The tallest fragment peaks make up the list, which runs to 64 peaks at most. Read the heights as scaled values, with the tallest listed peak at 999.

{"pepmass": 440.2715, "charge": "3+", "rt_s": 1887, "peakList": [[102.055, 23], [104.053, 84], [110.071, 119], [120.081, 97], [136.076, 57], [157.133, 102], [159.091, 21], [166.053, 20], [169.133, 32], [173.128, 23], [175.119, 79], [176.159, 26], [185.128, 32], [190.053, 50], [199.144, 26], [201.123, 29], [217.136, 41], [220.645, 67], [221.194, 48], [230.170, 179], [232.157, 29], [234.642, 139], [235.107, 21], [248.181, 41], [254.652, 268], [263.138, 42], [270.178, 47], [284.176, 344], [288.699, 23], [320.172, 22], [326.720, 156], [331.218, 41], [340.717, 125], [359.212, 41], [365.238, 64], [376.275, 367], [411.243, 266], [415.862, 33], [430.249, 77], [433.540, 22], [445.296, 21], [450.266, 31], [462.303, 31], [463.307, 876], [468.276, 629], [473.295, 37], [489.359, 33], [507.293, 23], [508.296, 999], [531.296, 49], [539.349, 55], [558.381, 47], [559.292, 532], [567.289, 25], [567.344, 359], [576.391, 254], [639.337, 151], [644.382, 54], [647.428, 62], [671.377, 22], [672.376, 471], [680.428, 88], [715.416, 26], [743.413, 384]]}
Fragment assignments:
E immonium 102.055
whole tag 230.170
y2^2 232.157
y3^2 288.699
a1 331.218
b1 359.212
y1 376.275
b2 430.249
y2-18 445.296
y2 463.307
a3 531.296
y3-18 558.381
b3 559.292
y3 576.391
a4 644.382
y4 647.428
b4 672.376
a5 715.416
b5 743.413
Matches: {"(tmt)-EAELALSK(tmt)": "almost certain, 99%"}
Modifications: a TMT 6/10/11-plex tag on the N-terminus and a TMT 6/10/11-plex tag on K8
Elemental formula: C53[13C]8H105N11[15N]2O18
Calculated mass: 1317.7910 Da
Precursor mass error: +1.3 ppm
Share of listed intensity explained: 41%
Bonds covered: 7 of 7
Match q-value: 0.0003
Measured neutral mass: 1317.793 Da
Stretches of unproven order: none

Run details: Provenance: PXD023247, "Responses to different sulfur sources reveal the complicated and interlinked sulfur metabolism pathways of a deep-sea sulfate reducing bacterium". Sample organism: Oceanidesulfovibrio marinus. Sample conditions: run type: fraction series; strain: CS1; material: cells. Protein cleavage by trypsin. The instrument in this experiment was Q Exactive Plus; ions were fragmented by HCD.